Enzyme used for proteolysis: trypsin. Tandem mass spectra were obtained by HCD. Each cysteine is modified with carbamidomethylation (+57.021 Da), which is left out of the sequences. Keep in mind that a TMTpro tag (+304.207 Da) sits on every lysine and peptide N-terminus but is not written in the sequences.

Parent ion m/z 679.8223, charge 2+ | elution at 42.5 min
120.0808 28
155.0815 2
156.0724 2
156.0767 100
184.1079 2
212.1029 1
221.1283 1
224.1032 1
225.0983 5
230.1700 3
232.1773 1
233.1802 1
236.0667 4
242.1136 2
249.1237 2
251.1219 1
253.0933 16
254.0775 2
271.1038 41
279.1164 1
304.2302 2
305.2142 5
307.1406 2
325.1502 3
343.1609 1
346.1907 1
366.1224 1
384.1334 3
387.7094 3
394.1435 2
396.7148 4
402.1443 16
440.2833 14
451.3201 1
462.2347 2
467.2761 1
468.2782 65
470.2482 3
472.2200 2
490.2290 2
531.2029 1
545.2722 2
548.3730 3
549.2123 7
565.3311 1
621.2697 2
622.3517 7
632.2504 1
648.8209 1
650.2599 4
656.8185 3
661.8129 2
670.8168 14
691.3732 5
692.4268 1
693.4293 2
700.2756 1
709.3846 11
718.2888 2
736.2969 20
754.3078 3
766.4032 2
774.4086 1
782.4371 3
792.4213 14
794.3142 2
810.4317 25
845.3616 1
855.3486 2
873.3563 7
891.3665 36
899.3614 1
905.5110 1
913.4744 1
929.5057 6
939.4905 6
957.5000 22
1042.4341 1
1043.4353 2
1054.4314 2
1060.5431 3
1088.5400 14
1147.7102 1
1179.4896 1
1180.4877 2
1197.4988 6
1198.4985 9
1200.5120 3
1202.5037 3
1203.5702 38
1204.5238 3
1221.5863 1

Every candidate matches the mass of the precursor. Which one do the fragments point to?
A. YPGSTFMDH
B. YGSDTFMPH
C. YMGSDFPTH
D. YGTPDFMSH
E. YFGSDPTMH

A: YPGSTFMDH.

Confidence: secure, 99%
Fragment assignments: 120.0808 -> immonium F, 155.0815 -> int PG, 156.0767 -> y1, 221.1283 -> int TF-CO, 224.1032 -> int PGS-H2O, 242.1136 -> int PGS, 249.1237 -> int TF, 251.1219 -> int FM-CO, 253.0933 -> y2-H2O, 271.1038 -> y2, 279.1164 -> int FM, 305.2142 -> tag ion, 343.1609 -> int PGST, 384.1334 -> y3-H2O, 394.1435 -> int FMD, 402.1443 -> y3, 440.2833 -> a1, 468.2782 -> b1, 490.2290 -> int PGSTF, 531.2029 -> y4-H2O, 549.2123 -> y4, 565.3311 -> b2, 621.2697 -> int PGSTFM, 622.3517 -> b3, 632.2504 -> y5-H2O, 650.2599 -> y5, 670.8168 -> precursor-H2O^2, 691.3732 -> b4-H2O, 709.3846 -> b4, 782.4371 -> a5, 792.4213 -> b5-H2O, 794.3142 -> y7, 810.4317 -> b5, 873.3563 -> y8-H2O, 891.3665 -> y8, 929.5057 -> a6, 939.4905 -> b6-H2O, 957.5000 -> b6, 1060.5431 -> a7, 1088.5400 -> b7, 1203.5702 -> b8